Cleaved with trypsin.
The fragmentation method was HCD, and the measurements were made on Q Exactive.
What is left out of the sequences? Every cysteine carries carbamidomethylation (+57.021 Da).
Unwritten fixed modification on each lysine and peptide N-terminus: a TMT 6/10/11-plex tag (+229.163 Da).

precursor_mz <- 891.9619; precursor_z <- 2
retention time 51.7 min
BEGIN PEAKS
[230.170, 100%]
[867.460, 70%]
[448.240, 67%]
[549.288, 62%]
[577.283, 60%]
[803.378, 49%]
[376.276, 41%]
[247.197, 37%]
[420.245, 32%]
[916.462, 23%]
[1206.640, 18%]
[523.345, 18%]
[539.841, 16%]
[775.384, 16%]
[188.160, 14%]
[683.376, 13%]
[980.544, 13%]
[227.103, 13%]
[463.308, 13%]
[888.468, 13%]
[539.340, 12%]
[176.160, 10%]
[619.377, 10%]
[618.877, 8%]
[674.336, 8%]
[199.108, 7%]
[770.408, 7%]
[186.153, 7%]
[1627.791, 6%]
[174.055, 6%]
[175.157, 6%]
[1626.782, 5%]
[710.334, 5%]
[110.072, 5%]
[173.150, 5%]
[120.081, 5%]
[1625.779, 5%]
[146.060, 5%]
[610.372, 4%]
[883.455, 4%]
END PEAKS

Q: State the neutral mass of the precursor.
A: The neutral mass is 1781.909 Da, from (m/z − 1.00728) × 2.

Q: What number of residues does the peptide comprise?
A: It has 10 residues.

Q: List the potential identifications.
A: W[Dioxidation]EPELPSCFK
Reliability: 0.90

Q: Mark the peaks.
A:
y1: 376.276
y2: 523.345
y3: 683.376
y4: 770.408
y5: 867.460
y6: 980.544
y8: 1206.640
b1: 448.240
b2: 577.283
b3: 674.336
b4: 803.378
b5: 916.462
a1: 420.245
a2: 549.288
a4: 775.384
a5: 888.468
parent-NH3++: 883.455
EP-CO internal: 199.108
EP internal: 227.103
imm. F: 120.081
whole tag: 230.170

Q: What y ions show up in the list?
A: y1, y2, y3, y4, y5, y6 and y8.

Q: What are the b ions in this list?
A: b1, b2, b3, b4 and b5.